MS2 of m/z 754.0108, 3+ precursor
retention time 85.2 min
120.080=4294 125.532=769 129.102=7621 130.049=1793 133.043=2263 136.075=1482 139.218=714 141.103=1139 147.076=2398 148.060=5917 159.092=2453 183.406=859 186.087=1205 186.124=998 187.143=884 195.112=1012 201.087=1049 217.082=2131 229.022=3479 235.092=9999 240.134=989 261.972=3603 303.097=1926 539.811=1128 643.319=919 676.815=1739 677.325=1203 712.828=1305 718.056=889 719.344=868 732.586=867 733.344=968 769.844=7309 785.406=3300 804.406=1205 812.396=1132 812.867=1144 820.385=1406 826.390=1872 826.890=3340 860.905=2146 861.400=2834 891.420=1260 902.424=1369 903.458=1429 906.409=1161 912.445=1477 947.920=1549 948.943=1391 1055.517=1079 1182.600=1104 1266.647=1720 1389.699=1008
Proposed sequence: KEFNAETFTFHADIC[Carbamidomethyl]TLSE
Posterior probability: 0.90
PTMs: carbamidomethylation on C15 | Elemental formula: C100H146N24O34S | Calculated mass: 2259.0154 Da | Mass error: -2.1 ppm | Explained intensity: 43% | Protein match: Albumin (ALB, P02768) | Taxon: Homo sapiens | Neutral mass: 2259.011 Da | Order taken from the database: K1-E6, F8-H11, A12-D13, T16-L17
Labelled peaks: 148.060 y_1, 235.092 y_2, 719.344 b_6, 820.385 b_7, 676.815 b_11 2+, 769.844 b_13 2+, 826.390 b_14 2+, 906.409 b_15 2+, 130.049 y_1-H2O, 217.082 y_2-H2O, 240.134 b_2-H2O, 947.920 b_16-H2O 2+, 120.080 immonium F, 133.043 immonium C(cam), 826.890 b_14 2+ M+1

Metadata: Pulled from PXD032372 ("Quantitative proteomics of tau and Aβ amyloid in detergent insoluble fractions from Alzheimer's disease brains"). Taxonomy: Homo sapiens. Sample conditions: material: frontal cortex; clinical group: Alzheimer's disease. Protein cleavage by Lys-N. The peptide ions were fragmented by HCD; the mass spectrometer was Orbitrap Eclipse.